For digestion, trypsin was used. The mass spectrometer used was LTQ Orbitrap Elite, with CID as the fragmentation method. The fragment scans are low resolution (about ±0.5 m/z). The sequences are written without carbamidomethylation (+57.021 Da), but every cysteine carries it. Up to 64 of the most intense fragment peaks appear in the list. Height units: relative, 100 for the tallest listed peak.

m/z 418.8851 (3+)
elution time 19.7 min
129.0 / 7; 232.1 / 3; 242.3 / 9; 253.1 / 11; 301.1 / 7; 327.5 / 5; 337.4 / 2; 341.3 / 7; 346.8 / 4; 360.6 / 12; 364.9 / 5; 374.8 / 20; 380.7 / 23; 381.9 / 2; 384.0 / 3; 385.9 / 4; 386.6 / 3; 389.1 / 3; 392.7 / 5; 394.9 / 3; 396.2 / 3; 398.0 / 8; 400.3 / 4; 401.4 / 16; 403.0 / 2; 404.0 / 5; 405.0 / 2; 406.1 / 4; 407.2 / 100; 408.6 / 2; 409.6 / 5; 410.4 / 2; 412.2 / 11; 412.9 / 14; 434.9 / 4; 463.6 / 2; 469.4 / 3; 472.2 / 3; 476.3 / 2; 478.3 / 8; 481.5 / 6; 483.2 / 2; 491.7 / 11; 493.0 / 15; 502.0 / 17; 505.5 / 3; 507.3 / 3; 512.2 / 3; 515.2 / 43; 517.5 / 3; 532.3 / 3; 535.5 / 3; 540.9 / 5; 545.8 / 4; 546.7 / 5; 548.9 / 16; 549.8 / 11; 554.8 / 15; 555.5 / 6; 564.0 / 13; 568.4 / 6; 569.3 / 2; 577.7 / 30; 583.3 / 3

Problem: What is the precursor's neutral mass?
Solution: 1253.633 Da; that is (m/z − 1.00728) times 3.

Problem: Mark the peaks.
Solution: y3 at 407.2; y8++ at 502.0; y9+++ at 380.7; b2 at 253.1; b4 at 512.2; b5 at 583.3; b6++ at 360.6; b9++ at 554.8

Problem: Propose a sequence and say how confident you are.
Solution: DHCVAHKLFK
Est. probability: 99%

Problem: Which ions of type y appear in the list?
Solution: y3, y8 and y9.